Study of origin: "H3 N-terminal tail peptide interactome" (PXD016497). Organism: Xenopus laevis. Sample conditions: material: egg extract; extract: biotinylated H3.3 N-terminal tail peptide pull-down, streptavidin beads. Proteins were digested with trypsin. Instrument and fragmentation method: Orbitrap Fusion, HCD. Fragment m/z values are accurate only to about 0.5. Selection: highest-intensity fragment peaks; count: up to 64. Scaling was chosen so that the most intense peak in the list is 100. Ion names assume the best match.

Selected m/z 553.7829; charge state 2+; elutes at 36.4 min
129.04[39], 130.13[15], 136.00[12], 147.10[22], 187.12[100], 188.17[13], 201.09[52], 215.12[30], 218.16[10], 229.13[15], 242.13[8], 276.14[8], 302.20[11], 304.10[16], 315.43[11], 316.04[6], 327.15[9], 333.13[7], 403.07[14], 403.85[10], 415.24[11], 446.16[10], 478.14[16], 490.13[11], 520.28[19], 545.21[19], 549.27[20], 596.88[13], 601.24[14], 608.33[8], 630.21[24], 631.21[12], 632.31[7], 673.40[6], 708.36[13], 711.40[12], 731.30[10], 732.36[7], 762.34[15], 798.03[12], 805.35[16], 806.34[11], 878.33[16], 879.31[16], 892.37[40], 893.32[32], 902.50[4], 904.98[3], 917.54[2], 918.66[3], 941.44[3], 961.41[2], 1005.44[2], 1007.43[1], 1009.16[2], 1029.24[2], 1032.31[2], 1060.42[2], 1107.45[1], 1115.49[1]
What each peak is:
147.10: y_1
218.16: y_2
478.14: y_4
708.36: y_6
805.35: y_7
892.37: y_8
1005.44: y_9
215.12: b_2
302.20: b_3
129.04: y_1-H2O
201.09: y_2-NH3
187.12: a_2
806.34: y_7 13C
Likeliest peptide: TISPMVMEAK - almost certain, 99%
Molecular formula: C47H83N11O15S2; Calculated monoisotopic mass: 1105.5512 Da; Precursor error: +0.1 ppm; Intensity explained: 44%; Bonds covered: 7 of 9; Species: Xenopus laevis; Precursor neutral mass: 1105.551 Da; Order not shown by the fragments: M5-V6, M7-E8